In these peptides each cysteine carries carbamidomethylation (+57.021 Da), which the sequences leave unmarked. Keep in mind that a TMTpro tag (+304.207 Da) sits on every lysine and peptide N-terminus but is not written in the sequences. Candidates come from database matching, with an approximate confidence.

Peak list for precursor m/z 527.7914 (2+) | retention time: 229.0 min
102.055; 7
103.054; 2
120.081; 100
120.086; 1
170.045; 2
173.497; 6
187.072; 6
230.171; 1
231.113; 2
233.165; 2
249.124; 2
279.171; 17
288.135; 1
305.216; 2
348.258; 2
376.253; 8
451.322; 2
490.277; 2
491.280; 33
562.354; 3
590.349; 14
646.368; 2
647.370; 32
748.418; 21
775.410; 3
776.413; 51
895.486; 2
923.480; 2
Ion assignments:
mz,ion
279.171,y_2 +FL
376.253,b_1 +A
491.280,b_2 +D
590.349,b_3 +V
647.370,b_4 +G
776.413,b_5 +E
923.480,b_6 +F
348.258,a_1
562.354,a_3
748.418,a_5
895.486,a_6
187.072,int GE
102.055,immonium E
120.081,immonium F
305.216,whole tag
Proposed sequence: ADVGEFL
Match confidence: 99%
Also possible: none in contention
Formula: C42[13C]7H76N8[15N]2O15
Calculated mass: 1053.5667 Da
Error: +1.5 ppm
Share of listed intensity explained: 91%
Bond coverage: 6 of 6
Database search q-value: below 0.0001
Protein: Interferon-related developmental regulator 1 (Ifrd1, P19182)
Protein positions: 443-449
Residues whose order the peaks leave open: none

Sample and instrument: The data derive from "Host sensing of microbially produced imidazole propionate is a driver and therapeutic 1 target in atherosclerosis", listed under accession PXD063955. The biological material was derived from Mus musculus. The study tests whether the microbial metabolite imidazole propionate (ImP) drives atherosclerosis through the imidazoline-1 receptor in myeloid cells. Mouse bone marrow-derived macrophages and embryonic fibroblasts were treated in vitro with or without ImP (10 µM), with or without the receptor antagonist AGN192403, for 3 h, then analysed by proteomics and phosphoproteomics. Digestion enzyme: trypsin. Fragmentation: HCD; instrument: Orbitrap Fusion.